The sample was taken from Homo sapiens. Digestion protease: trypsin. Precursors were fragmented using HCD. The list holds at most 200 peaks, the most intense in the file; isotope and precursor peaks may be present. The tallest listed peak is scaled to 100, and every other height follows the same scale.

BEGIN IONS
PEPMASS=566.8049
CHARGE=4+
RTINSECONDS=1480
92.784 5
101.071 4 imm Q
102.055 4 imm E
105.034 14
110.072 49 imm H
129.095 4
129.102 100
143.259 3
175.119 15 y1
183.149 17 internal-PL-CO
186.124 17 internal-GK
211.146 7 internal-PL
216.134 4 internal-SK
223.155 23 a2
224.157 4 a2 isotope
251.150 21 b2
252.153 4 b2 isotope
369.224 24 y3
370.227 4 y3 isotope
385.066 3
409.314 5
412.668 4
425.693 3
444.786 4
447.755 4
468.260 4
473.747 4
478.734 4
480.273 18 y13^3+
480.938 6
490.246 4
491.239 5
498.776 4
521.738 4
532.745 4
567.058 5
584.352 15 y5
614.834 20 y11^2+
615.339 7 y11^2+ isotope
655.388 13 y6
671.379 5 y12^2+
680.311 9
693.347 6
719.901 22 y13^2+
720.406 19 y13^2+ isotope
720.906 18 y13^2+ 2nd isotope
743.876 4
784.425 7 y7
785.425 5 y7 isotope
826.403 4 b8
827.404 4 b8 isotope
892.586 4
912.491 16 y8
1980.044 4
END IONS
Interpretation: HLSESSGKPLSTKQEASKPPR
How sure: almost certain, 99%
Explained intensity: 63%; Cleavages seen: 10 of 20; Protein match: Mitotic interactor and substrate of PLK1 (MISP, Q8IVT2); Position in protein: 469-489; Residues whose order the peaks leave open: H1-L2, S3-K8, S11-K13, S17-K18